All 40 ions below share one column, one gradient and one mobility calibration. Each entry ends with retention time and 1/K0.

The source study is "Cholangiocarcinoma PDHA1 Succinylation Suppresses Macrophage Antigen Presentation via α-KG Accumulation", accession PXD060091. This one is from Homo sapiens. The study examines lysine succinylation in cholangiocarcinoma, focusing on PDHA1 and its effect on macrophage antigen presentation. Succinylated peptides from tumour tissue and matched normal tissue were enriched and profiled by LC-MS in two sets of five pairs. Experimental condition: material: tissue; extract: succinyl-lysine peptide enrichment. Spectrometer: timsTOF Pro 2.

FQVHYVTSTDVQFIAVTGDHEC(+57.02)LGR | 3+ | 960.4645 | 44.8 min | 1.159
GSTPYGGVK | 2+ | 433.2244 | 9.4 min | 0.775
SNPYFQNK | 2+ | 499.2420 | 13.2 min | 0.845
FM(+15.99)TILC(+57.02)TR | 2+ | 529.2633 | 29.4 min | 0.875
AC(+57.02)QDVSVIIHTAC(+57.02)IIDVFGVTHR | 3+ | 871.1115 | 55.6 min | 1.117
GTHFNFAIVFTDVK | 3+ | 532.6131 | 51.0 min | 0.799
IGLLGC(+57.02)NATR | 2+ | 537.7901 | 27.3 min | 0.884
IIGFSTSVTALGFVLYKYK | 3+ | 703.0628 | 58.4 min | 1.001
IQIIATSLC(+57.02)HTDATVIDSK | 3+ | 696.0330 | 39.3 min | 0.890
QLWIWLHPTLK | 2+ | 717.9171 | 51.7 min | 1.017
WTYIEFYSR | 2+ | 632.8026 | 45.9 min | 0.956
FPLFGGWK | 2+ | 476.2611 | 51.5 min | 0.834
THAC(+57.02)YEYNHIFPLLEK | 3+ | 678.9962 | 41.0 min | 0.961
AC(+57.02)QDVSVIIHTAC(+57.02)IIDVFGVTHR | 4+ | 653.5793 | 55.6 min | 0.928
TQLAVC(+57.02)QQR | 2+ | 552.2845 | 12.1 min | 0.870
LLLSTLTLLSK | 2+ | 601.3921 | 55.3 min | 0.949
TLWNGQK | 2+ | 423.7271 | 16.9 min | 0.762
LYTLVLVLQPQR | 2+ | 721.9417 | 54.2 min | 1.013
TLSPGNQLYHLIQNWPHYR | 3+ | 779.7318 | 51.3 min | 1.008
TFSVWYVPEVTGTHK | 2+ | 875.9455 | 46.8 min | 1.149
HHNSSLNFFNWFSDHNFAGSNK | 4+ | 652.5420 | 48.8 min | 0.927
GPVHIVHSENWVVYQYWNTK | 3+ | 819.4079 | 41.8 min | 0.953
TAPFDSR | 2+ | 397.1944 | 12.1 min | 0.771
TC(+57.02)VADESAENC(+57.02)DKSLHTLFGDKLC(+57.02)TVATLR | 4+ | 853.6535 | 42.8 min | 1.034
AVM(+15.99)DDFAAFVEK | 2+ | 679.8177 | 42.7 min | 0.961
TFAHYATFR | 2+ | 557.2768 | 20.5 min | 0.898
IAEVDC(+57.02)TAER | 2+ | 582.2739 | 11.4 min | 0.876
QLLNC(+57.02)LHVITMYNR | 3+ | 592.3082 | 44.4 min | 0.876
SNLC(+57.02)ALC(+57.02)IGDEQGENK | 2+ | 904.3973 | 30.4 min | 1.105
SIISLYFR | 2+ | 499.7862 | 49.7 min | 0.861
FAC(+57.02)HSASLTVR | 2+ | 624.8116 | 14.7 min | 0.950
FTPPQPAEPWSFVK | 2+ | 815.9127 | 49.7 min | 1.053
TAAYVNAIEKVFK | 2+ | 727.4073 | 44.5 min | 1.058
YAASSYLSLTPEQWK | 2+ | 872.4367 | 47.4 min | 1.109
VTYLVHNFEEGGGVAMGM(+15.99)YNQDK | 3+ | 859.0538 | 37.8 min | 1.110
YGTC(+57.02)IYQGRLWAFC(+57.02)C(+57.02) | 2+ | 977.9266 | 50.9 min | 1.171
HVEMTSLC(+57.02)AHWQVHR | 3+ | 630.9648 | 23.9 min | 0.923
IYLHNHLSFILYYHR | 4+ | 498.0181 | 38.5 min | 0.821
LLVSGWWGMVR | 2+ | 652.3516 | 55.6 min | 0.955
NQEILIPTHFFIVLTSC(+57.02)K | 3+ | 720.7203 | 58.1 min | 0.981